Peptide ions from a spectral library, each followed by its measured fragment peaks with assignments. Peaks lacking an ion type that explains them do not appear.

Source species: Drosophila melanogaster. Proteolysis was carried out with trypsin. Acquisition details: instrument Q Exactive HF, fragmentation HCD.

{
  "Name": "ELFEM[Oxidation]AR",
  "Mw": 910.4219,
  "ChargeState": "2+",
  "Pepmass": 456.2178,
  "peaks": [[120.081,100,"imm F"],[215.139,64,"a2"],[522.234,52,"y4"],[86.097,50,"imm L/I"],[605.305,47,"y5-CH4SO"],[669.303,42,"y5"],[458.236,28,"y4-CH4SO"],[393.191,27,"y3"],[329.194,16,"y3-CH4SO"],[175.119,15,"y1"],[246.157,13,"y2"],[243.134,12,"b2"],[335.157,12,"y5++"],[84.045,10,"imm E-H2O"],[225.125,10,"b2-H2O"],[277.119,9,"internal FE"],[102.056,9,"a1"],[504.226,8,"y4-H2O"],[249.124,5,"internal FE-CO"]]
}
Confidence in the match: almost certain, 99%

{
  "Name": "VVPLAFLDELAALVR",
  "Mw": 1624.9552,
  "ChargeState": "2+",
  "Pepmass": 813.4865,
  "peaks": [[1217.688,100,"y11"],[1146.653,89,"y10"],[886.499,71,"y8"],[999.586,65,"y9"],[282.181,53,"internal PLA"],[1427.828,51,"y13"],[183.149,46,"internal PL-CO"],[211.144,39,"internal PL"],[714.416,33,"y13++"],[771.472,30,"y7"],[1330.775,22,"y12"],[429.251,19,"internal PLAF"],[529.345,17,"y5"],[171.149,16,"a2"],[642.428,15,"y6"],[542.334,12,"internal PLAFL"],[458.311,11,"y4"],[175.119,10,"y1"],[199.144,8,"b2"],[657.362,7,"internal PLAFLD"],[381.250,7,"internal VPLA"],[387.272,6,"y3"],[480.316,5,"b5"],[332.196,4,"internal LAF"],[120.081,3,"imm F"],[627.384,3,"b6"],[274.188,3,"y2"],[296.195,3,"b3"],[219.114,3,"internal AF"]]
}
Confidence in the match: almost certain, 99%

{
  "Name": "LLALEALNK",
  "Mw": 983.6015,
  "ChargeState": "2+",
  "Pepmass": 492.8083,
  "peaks": [[86.097,100,"imm L/I"],[199.181,73,"a2"],[758.441,57,"y7"],[227.176,34,"b2"],[261.156,17,"y2"],[687.404,14,"y6"],[385.208,13,"internal ALEA"],[445.278,13,"y4"],[574.322,12,"y5"],[298.212,10,"b3"],[129.103,10,"y1-H2O"],[185.129,9,"internal LA"],[157.134,9,"internal LA-CO"],[314.173,9,"internal ALE"],[871.528,6,"y8"],[374.240,6,"y3"],[147.113,5,"y1"],[84.082,5,"imm K-NH3"],[427.259,3,"y8-H2O++"],[102.055,3,"imm E"],[130.086,2,"y1-NH3"],[87.056,2,"imm N"]]
}
Confidence in the match: almost certain, 99%

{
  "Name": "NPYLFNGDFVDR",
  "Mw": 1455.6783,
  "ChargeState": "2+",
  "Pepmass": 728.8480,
  "peaks": [[969.447,100,"y8"],[1082.535,64,"y9"],[822.374,41,"y7"],[1245.585,28,"y10"],[375.167,25,"b3"],[136.076,21,"imm Y"],[358.142,21,"b3-NH3"],[708.339,21,"y6"],[536.287,18,"y4"],[212.103,13,"b2"],[175.119,11,"y1"]]
}
Confidence in the match: almost certain, 99%

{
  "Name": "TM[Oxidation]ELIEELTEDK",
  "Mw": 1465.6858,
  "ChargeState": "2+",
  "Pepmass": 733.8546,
  "peaks": [[976.489,100,"y8"],[863.404,79,"y7"],[1218.615,69,"y10"],[249.092,66,"b2"],[378.136,61,"b3"],[1089.576,39,"y9"],[491.220,36,"b4"],[129.103,26,"y1-H2O"],[185.093,24,"b2-CH4SO"],[605.316,22,"y5"],[715.344,20,"b6-H2O"],[492.235,20,"y4"]]
}
Confidence in the match: highly likely, 90%